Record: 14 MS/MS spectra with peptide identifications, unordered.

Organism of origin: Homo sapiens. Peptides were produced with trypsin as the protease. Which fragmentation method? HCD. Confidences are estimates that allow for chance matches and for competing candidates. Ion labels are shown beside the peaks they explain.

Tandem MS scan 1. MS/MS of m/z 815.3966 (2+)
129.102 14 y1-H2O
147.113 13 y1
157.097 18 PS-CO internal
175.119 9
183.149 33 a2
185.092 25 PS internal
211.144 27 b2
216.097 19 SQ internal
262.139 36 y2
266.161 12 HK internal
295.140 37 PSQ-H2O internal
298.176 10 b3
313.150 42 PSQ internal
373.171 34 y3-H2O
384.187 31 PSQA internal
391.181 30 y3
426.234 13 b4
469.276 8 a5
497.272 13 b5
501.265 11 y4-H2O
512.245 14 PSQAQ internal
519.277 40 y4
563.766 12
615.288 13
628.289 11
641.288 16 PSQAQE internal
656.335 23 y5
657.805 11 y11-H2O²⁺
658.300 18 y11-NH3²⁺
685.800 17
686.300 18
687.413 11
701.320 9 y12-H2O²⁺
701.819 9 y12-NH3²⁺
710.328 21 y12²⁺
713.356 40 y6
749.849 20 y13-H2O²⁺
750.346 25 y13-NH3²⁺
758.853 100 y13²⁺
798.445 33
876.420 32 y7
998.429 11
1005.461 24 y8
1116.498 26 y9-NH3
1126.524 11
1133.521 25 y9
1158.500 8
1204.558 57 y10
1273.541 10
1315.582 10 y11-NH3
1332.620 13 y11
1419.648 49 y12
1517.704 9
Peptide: IPSQAQEYGHKEN[+0.9840]K (confidence 99%)

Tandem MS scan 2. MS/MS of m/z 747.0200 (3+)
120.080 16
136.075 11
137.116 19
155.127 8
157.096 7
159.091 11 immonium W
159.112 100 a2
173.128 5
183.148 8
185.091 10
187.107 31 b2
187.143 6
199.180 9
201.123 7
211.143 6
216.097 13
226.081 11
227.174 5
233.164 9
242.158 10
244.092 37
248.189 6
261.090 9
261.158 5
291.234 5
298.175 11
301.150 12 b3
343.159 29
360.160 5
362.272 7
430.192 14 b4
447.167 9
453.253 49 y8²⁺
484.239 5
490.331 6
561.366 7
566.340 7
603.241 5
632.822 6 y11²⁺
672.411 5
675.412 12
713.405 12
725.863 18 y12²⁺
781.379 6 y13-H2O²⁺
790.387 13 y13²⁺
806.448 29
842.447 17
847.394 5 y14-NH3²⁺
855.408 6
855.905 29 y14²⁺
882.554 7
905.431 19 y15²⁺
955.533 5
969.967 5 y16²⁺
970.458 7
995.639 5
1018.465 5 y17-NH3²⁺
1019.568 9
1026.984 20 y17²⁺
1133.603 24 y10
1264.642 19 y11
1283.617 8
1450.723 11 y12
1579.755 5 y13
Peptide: SVNEVMEWMNNVM[+15.9949]NAQAKK (confidence 90%)

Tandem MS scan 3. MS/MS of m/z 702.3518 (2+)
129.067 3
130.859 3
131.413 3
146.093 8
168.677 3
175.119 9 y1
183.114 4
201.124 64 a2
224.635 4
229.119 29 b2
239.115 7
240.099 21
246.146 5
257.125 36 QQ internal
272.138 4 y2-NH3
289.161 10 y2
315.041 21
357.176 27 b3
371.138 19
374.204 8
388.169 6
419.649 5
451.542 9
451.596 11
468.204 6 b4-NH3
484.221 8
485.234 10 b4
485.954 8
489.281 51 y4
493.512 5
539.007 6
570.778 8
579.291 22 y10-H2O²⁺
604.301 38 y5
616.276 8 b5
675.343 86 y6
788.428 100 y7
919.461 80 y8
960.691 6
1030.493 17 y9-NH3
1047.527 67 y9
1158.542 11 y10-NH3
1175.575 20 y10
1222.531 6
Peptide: N[+0.9840]IQQMLADSINR (confidence 99%)

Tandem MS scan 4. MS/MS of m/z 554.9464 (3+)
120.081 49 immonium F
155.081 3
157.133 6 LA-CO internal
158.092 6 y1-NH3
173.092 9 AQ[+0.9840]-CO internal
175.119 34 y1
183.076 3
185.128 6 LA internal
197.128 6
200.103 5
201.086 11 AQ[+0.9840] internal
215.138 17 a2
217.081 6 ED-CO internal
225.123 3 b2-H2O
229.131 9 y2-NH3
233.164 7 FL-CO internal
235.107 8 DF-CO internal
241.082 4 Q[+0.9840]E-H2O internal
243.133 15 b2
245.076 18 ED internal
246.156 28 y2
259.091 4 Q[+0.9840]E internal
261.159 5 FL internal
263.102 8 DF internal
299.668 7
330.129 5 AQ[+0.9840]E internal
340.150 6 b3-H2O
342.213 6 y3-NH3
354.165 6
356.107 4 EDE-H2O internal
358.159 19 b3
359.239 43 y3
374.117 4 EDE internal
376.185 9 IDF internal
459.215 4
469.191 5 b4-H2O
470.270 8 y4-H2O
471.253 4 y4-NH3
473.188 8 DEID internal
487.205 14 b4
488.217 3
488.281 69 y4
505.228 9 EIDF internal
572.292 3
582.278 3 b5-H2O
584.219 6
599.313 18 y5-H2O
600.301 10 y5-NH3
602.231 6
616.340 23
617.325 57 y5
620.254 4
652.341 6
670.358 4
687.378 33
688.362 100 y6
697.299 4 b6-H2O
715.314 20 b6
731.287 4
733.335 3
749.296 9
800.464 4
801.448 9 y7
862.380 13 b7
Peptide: LEDEIDFLAQ[+0.9840]ELAR (confidence 95%)

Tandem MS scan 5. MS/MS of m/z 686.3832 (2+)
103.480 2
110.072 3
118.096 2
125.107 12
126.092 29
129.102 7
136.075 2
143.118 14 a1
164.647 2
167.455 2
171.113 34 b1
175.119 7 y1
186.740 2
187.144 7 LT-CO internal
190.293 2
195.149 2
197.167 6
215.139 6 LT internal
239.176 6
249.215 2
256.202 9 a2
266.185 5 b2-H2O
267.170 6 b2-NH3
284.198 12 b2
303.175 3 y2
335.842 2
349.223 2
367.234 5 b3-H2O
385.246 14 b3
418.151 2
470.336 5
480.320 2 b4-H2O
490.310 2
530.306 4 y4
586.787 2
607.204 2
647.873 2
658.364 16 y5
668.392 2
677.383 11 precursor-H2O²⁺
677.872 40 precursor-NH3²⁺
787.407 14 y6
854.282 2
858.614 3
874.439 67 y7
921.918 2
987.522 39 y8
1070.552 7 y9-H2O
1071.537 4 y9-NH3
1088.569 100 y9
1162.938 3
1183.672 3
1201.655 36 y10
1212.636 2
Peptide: [+42.0106]-KLTISEQNIQR (confidence 99%)

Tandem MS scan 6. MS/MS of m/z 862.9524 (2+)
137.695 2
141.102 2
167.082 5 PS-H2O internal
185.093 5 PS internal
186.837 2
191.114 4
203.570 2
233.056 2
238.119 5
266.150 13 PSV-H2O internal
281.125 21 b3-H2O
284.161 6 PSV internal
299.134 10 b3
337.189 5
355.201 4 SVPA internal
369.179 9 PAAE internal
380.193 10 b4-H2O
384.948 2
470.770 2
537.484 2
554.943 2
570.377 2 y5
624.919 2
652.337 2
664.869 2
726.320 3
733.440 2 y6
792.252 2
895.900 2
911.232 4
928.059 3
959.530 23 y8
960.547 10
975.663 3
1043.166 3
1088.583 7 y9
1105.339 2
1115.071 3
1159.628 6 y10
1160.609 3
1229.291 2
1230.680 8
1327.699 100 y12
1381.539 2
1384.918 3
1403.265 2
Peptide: [+43.0058]-APSVPAAEPEYPKGIR (confidence 90%)

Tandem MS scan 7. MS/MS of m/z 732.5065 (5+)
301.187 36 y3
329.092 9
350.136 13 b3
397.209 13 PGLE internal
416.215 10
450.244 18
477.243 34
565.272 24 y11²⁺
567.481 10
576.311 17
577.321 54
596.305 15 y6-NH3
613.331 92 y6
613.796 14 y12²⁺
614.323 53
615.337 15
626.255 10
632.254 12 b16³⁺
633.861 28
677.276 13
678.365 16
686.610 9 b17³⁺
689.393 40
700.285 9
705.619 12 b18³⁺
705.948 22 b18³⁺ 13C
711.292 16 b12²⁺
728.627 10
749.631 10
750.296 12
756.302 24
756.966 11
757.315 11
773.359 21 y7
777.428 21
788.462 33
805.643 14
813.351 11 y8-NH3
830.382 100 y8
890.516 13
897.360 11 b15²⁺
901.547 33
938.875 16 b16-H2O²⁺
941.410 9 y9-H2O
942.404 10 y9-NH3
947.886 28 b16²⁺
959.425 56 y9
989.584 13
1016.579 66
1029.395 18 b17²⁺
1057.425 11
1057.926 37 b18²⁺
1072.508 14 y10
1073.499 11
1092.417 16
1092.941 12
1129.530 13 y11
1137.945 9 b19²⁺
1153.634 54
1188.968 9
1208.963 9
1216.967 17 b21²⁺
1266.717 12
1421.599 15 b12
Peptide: YADAGHVC[+57.0215]HLC[+57.0215]HPN[+0.9840]C[+57.0215]TYGC[+57.0215]TGPGLEGC[+57.0215]PTNGPK (confidence 90%)

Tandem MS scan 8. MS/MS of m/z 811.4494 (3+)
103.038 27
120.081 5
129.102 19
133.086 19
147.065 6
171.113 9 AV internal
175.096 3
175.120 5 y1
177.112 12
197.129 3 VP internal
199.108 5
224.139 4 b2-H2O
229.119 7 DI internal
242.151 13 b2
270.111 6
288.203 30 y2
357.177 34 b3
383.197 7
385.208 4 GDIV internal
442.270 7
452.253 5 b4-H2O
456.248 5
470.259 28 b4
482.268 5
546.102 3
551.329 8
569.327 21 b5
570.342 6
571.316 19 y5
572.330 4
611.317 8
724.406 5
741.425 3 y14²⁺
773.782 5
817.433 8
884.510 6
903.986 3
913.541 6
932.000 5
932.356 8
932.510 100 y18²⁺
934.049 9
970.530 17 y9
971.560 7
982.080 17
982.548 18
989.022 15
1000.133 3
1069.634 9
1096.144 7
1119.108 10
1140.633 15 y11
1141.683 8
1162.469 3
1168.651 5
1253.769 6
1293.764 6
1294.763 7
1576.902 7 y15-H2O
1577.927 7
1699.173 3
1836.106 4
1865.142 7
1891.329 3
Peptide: [+42.0106]-AKDIVPGDIVEIAVGDKVPADIR (confidence 90%)

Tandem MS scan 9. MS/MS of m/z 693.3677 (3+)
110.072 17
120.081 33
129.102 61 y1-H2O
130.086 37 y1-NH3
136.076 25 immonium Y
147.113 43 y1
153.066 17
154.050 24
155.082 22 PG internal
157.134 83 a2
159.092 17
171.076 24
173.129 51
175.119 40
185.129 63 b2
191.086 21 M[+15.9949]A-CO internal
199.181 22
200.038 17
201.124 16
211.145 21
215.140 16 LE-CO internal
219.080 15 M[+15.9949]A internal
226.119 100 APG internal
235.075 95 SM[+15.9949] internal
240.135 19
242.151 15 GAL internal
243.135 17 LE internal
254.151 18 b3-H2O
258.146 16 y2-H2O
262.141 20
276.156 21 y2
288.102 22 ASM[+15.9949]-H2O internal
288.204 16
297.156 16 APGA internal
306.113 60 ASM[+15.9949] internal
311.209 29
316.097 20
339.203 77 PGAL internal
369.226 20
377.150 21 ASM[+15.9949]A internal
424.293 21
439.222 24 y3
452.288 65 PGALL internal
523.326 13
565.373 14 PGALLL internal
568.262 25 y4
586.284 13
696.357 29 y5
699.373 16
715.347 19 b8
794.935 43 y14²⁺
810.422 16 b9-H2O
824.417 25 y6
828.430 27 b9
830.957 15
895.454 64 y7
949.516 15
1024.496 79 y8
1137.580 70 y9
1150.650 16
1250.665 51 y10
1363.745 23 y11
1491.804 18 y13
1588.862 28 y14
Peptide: IASM[+15.9949]APGALLLEAQKEYEK (confidence 99%)

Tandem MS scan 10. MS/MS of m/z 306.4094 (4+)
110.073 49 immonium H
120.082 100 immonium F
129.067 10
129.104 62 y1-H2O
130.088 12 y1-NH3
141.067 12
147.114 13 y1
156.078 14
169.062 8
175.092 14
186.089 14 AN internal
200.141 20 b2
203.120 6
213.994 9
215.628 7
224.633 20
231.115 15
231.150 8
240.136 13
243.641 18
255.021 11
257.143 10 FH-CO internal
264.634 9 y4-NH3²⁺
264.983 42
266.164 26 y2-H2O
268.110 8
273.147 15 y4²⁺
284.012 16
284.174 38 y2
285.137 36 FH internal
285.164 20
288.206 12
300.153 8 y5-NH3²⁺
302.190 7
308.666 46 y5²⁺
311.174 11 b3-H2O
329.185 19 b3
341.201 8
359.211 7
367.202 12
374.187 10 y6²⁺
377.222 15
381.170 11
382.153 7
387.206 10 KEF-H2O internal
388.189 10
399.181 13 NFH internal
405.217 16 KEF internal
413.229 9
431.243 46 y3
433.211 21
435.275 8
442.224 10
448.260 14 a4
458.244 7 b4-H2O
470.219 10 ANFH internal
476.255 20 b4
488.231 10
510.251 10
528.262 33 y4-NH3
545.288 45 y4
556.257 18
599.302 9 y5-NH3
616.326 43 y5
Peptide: AKEFMANFHK (confidence 99%)

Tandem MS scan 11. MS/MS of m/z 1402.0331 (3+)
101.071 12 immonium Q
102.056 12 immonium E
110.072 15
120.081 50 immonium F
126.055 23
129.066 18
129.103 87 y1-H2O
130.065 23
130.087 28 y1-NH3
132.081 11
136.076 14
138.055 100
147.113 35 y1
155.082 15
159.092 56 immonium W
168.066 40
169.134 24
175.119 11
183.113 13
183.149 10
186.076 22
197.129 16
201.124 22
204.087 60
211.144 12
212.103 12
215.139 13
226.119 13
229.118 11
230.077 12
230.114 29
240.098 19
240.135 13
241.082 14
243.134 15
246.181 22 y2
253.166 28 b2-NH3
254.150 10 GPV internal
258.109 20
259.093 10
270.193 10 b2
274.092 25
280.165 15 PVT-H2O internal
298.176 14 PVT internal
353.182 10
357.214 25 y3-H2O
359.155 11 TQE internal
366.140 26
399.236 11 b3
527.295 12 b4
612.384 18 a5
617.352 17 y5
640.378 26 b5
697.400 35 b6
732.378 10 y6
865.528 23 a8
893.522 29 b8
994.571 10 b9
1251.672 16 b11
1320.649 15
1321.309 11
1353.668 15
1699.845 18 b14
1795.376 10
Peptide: LREQLGPVTQEFWDNLEKETEGLRQEMSKDLEEVK (confidence 90%)

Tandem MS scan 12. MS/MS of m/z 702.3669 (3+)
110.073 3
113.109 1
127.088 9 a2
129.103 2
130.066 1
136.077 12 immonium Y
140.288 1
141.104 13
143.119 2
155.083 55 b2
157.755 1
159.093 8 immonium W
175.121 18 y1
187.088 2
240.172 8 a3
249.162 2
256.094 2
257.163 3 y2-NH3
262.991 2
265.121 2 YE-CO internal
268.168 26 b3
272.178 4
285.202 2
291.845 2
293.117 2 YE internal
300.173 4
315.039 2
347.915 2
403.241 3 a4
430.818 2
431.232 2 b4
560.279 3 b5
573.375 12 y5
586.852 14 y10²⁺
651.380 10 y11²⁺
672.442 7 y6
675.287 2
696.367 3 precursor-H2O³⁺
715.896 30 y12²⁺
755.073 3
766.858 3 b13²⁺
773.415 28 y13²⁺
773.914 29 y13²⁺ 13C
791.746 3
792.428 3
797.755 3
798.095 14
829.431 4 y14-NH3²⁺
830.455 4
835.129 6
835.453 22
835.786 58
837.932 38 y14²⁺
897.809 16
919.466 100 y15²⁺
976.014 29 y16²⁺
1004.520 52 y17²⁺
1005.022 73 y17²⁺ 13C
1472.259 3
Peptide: PGIYEDEEGRTWVTVVVR (confidence 99%)

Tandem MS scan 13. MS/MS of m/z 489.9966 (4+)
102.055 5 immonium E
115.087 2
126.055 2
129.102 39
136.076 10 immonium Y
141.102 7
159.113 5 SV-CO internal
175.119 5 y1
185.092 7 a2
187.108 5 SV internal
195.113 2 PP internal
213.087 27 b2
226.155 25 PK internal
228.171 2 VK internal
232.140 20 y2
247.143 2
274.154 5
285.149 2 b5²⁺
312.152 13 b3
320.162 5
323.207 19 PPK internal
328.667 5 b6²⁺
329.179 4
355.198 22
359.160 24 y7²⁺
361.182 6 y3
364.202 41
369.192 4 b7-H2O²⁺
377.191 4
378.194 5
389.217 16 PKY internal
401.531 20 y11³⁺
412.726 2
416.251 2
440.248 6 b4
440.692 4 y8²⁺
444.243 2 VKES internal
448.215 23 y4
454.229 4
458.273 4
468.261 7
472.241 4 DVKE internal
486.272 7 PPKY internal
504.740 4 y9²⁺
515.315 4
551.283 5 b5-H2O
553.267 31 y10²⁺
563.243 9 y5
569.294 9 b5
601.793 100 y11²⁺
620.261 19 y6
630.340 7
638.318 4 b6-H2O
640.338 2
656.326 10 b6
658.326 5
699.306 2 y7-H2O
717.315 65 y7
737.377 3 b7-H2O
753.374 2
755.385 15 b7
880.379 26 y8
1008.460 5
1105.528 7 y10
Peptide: PDVKESVPPKYPGDSEGR (confidence 99%)

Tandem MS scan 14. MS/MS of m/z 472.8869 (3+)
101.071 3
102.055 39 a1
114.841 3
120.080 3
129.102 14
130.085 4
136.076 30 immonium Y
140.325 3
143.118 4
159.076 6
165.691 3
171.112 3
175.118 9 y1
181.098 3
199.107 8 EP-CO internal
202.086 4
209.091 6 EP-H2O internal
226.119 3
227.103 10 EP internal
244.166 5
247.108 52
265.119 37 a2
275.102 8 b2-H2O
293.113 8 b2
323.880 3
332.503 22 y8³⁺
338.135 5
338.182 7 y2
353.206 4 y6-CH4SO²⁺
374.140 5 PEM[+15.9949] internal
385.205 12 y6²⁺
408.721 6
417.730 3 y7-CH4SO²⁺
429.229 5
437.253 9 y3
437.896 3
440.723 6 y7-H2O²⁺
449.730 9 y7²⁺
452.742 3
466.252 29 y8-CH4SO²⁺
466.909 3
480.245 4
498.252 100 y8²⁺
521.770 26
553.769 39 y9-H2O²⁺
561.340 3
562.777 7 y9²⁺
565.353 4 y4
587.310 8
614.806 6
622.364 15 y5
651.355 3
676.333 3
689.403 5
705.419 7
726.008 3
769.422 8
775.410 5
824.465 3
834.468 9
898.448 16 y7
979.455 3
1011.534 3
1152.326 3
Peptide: EYEPEM[+15.9949]GKVYR (confidence 99%)